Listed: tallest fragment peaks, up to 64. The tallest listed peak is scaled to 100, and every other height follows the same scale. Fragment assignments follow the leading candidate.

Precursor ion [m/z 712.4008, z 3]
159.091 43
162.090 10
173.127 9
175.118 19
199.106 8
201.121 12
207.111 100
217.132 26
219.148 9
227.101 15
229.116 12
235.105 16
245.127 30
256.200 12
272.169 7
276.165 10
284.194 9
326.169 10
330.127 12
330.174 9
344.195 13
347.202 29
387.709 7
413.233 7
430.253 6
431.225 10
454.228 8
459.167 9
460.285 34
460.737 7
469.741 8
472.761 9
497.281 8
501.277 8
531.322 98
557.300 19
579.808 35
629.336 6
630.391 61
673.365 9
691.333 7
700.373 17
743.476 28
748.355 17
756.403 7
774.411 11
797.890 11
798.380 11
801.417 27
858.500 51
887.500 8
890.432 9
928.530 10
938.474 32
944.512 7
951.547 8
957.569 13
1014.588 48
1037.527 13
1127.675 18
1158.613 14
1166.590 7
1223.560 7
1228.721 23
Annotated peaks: 175.12 y1+ | 276.17 y2+ | 347.20 y3+ | 460.29 y4+ | 531.32 y5+ | 630.39 y6+ | 743.48 y7+ | 858.50 y8+ | 957.57 y9+ | 1014.59 y10+ | 1127.68 y11+ | 1228.72 y12+ | 235.11 b2+ | 454.23 b7++ | 330.17 y3-NH3+ | 890.43 b7-NH3+ | 207.11 a2+ | 201.12 internal DL-CO | 217.13 internal FP-CO | 229.12 internal DL | 245.13 internal FP | 284.19 internal LVA | 344.20 internal PFV | 431.23 internal PFVS
ID: SFPFVSK(+114.03)TLGVDLVALATR
Match confidence: 0.90
Calculated mass: 2134.1674 Da | Mass error: +6.2 ppm | Explained intensity: 58% | Bonds covered: 13 of 18 | Taxon: Homo sapiens

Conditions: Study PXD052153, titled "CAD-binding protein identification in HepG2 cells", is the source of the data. organism=Homo sapiens. Conditions of this sample: strain: HepG2; material: cell lysate; genotype: stable expression of FLAG-tagged CAD; treatment: pull-down with bait FLAG-CAD; extract: anti-FLAG M2 affinity purification, on-bead tryptic digest. For digestion, trypsin was used. The spectra come from Q Exactive, and fragmentation was by HCD.